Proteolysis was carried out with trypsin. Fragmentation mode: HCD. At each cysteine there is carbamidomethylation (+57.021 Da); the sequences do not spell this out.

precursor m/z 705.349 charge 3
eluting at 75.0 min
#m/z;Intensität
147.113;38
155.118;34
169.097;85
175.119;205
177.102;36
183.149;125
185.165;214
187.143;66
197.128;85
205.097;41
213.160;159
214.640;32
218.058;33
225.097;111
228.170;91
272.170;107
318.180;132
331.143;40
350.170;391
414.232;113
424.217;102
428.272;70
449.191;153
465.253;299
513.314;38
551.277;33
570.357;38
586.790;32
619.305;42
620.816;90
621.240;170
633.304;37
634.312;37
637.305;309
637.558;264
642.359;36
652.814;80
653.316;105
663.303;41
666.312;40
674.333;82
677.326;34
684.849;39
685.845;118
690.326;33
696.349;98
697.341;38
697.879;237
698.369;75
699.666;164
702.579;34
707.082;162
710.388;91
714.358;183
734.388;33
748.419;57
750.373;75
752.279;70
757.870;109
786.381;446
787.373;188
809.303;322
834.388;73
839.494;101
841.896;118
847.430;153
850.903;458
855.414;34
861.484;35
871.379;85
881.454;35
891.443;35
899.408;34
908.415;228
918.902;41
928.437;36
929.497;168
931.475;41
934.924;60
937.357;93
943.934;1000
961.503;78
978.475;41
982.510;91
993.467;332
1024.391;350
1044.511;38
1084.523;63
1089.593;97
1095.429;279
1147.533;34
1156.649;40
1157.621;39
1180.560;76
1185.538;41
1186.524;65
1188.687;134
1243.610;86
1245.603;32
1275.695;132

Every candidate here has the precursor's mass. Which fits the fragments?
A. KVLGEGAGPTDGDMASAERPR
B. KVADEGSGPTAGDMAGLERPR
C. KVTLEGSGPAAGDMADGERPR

(B)
Tally of matched b and y ions: 7 for A, 19 for B and 7 for C.

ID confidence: confident, 99%
Fragment annotation:
175.119  y1
214.640  y3^2
228.170  b2
272.170  y2
414.232  b4
428.272  y3
465.253  y8^2
551.277  y10^2
586.790  y11^2
677.326  y13-NH3^2
685.845  y13^2
699.666  parent-NH3^3
710.388  y6-NH3
714.358  y14^2
757.870  y15^2
786.381  y16^2
841.896  y17-H2O^2
850.903  y17^2
899.408  y18-H2O^2
908.415  y18^2
929.497  y8
934.924  y19-H2O^2
943.934  y19^2
993.467  y20^2
1084.523  y10-NH3
1185.538  b13